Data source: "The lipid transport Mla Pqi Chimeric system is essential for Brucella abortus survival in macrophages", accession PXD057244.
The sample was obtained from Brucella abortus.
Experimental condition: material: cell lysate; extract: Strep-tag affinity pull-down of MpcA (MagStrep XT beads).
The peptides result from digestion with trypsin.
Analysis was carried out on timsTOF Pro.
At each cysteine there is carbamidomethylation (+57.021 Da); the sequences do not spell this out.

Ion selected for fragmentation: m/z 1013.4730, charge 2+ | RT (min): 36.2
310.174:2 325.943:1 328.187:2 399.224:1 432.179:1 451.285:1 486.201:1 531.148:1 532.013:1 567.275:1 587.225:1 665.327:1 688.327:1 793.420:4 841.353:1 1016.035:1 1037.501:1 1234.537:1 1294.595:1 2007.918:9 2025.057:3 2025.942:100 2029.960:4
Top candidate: EVVAADFEEAGDEDVFRK (prob. 0.60)
Measured neutral mass: 2024.931 Da
Fragment matches:
y6	793.42
y11	1294.60
b3	328.19
b4	399.22
b3-H2O	310.17
b6-H2O	567.28
prec	2025.94